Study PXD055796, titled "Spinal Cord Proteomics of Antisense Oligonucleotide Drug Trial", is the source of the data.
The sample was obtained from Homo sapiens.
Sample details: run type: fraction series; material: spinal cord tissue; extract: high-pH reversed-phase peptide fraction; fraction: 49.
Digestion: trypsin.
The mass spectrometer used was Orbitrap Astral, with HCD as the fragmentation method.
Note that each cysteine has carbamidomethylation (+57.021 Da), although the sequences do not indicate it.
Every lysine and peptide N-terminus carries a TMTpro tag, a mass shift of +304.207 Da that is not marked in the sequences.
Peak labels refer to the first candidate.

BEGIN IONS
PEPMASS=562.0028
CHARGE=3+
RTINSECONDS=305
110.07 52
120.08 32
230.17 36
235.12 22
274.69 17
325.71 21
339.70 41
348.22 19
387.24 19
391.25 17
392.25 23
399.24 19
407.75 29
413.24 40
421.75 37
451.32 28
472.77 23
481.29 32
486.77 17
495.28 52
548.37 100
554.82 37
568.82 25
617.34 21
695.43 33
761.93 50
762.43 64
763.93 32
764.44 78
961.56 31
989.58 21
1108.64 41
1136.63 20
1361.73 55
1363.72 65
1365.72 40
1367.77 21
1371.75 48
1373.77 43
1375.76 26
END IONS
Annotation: H immonium at 110.07, F immonium at 120.08, y2 2+ at 274.69, b3-NH3 2+ at 339.70, b3 2+ at 348.22, b4-NH3 2+ at 413.24, b4 2+ at 421.75, y1 at 451.32, b5-NH3 2+ at 486.77, b5 2+ at 495.28, y2 at 548.37, b6 2+ at 568.82, b7 2+ at 617.34, b3 at 695.43, a6 at 1108.64, b6 at 1136.63
Sequences that fit:
#1 RPHFFFPK, 95%
Modified residues: only the fixed ones
Theoretical neutral mass: 1682.9906 Da
Precursor error: -2.4 ppm
Bonds covered: 5 of 7
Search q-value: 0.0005
Source protein: Clusterin (CLU, P10909)
Species: Homo sapiens